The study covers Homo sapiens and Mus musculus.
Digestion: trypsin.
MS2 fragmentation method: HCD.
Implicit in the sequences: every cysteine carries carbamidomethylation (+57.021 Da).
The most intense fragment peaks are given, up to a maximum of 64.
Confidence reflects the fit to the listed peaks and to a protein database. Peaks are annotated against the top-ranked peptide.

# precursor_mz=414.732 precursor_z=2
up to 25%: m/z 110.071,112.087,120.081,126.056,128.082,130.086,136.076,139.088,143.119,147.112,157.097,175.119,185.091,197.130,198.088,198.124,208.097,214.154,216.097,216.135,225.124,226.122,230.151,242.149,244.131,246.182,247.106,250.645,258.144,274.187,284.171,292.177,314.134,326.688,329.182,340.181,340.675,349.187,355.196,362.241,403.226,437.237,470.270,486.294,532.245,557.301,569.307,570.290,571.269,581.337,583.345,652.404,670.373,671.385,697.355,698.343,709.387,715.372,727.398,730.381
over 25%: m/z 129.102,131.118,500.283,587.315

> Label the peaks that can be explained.
y1 +R 175.119
y2 +V 274.187
y3 +E 403.226
y4 +P 500.283
y4^2 250.645
y5 +S 587.315
y6 +Q 715.372
b2 +LQ 242.149
b3 +S 329.182
y5-H2O 569.307
y5-NH3 570.290
y6-NH3 698.343
y6-H2O^2 349.187
b2-NH3 225.124
a2 214.154
internal SP 185.091
internal QS-H2O 198.088
internal QS 216.097
internal SPE 314.134
R-NH3 immonium 112.087

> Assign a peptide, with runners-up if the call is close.
* LQSPEVR (0.99)
Looks chimeric with: VGSPPLEK [z=2] - y1 147.112, b2 157.097, b3 244.131, y4 486.294, y5 583.345, y6 670.373, y7 727.398